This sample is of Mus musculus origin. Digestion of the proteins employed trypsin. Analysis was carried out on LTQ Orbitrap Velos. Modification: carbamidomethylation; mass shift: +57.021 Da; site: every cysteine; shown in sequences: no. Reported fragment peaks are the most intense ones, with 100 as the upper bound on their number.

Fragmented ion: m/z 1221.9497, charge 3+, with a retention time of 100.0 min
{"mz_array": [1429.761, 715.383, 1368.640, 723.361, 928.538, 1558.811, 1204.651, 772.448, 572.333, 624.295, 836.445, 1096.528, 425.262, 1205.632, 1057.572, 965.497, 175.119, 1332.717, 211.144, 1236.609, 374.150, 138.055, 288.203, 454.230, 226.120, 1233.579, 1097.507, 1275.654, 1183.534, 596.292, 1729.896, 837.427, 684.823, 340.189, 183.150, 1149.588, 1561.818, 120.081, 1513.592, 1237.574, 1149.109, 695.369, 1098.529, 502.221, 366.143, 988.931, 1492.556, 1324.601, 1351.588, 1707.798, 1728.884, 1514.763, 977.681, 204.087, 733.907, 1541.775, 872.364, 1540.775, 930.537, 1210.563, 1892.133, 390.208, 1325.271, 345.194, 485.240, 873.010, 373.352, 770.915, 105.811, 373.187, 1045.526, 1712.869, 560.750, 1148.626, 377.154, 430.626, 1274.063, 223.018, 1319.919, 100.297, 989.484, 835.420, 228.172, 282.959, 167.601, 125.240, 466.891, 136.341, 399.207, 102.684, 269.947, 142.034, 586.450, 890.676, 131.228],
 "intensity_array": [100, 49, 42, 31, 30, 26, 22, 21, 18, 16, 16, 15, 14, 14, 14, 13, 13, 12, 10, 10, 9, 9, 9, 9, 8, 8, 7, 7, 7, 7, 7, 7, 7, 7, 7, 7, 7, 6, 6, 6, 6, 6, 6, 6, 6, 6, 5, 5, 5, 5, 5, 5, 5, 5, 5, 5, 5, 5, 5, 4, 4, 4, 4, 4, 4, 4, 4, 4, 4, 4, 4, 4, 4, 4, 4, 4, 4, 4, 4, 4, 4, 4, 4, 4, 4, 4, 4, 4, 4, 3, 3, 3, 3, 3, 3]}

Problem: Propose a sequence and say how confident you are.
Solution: {"GMNALHVLEMSANPLENNGIEPGAFEGVTVFHIR": 0.90}

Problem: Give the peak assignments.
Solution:
1429.76 → y13+
715.38 → y13++
1368.64 → b13+
723.36 → b7+
928.54 → y8+
1558.81 → y14+
1204.65 → y10+
772.45 → y6+
572.33 → y4+
624.30 → b6+
836.45 → b8+
1096.53 → b10+
425.26 → y3+
1057.57 → y9+
965.50 → b9+
175.12 → y1+
1332.72 → y12+
211.14 → int(PL)
374.15 → b4+
288.20 → y2+
454.23 → int(NPLE)
226.12 → int(PGA)
1275.65 → y24-H2O++
684.82 → b13++
340.19 → int(PLE)
183.15 → int(PL-CO)
120.08 → immonium F
1237.57 → b12-NH3+
695.37 → a7+
1541.78 → y14-NH3+
1540.78 → y14-H2O+
373.19 → int(PGAF)

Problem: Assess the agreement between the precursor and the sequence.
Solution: Calc. m/z 1221.9397, error +8.2 ppm.